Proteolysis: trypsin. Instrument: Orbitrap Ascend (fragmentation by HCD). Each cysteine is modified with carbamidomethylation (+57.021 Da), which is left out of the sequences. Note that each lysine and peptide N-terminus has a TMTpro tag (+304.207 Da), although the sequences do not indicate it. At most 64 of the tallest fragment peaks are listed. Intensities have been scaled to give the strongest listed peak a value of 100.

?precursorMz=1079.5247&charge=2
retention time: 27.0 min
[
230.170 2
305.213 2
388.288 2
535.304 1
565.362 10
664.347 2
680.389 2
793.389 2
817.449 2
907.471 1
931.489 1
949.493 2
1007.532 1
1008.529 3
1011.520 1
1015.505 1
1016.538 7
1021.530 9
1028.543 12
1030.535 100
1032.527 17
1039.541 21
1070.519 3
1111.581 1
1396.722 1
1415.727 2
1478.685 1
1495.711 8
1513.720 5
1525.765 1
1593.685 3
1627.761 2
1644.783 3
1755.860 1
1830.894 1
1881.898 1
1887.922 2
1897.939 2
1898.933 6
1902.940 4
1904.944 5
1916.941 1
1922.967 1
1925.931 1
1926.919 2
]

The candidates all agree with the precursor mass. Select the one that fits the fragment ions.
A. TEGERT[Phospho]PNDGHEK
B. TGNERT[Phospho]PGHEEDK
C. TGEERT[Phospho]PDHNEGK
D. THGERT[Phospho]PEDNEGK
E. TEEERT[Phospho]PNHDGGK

E - TEEERT[Phospho]PNHDGGK.

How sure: almost certain, 99%
Assignments: whole tag 305.213; b2 535.304; y3 565.362; b3 664.347; y4 680.389; b4 793.389; y5 817.449; y6 931.489; b5 949.493; y7-NH3 1011.520; y7 1028.543; p-H3PO4 2+ 1030.535; b6-H3PO4 1032.527; p-H2O 2+ 1070.519; y8-H3PO4 1111.581; y10-H3PO4 1396.722; b10-H3PO4 1495.711; y11-H3PO4 1525.765; b10 1593.685